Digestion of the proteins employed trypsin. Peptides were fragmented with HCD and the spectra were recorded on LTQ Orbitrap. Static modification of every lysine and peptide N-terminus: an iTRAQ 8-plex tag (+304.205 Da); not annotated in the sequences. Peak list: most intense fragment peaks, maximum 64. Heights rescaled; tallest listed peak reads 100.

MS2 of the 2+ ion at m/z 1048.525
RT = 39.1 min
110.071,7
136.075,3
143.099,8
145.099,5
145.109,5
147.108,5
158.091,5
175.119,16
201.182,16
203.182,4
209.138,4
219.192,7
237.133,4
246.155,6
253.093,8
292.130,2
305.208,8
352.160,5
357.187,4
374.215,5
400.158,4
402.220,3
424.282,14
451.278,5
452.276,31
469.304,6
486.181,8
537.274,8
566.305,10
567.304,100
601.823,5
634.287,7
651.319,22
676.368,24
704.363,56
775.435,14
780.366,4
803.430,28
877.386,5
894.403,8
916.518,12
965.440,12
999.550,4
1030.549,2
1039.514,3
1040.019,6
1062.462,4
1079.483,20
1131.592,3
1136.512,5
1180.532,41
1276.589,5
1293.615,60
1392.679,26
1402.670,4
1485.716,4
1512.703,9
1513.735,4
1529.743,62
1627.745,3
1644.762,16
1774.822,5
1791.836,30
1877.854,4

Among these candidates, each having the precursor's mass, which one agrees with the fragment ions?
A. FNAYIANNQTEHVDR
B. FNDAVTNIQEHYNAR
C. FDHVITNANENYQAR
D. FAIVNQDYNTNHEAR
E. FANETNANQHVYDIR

FDHVITNANENYQAR, labeled C. In terms of matched b and y ions, the counts are 3 for A, 4 for B, 22 for C, 4 for D and 3 for E.

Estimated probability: 99%
Fragment assignments: 110.07 [imm. H], 136.08 [imm. Y], 158.09 [y(1)-NH3], 175.12 [y(1)], 209.14 [internal HV-CO], 237.13 [internal HV], 246.16 [y(2)], 253.09 [internal DH], 292.13 [internal YQ], 352.16 [internal DHV], 357.19 [y(3)-NH3], 374.22 [y(3)], 424.28 [a(1)], 452.28 [b(1)], 537.27 [y(4)], 566.31 [b(7)++], 567.30 [b(2)], 601.82 [b(8)++], 634.29 [y(5)-NH3], 651.32 [y(5)], 676.37 [a(3)], 704.36 [b(3)], 775.44 [a(4)], 780.37 [y(6)], 803.43 [b(4)], 877.39 [y(7)-NH3], 894.40 [y(7)], 916.52 [b(5)], 965.44 [y(8)], 999.55 [b(6)-H2O], 1039.51 [precursor-H2O++], 1040.02 [precursor-NH3++], 1062.46 [y(9)-NH3], 1079.48 [y(9)], 1131.59 [b(7)], 1180.53 [y(10)], 1276.59 [y(11)-NH3], 1293.62 [y(11)], 1392.68 [y(12)], 1512.70 [y(13)-NH3], 1529.74 [y(13)], 1627.75 [y(14)-NH3], 1644.76 [y(14)]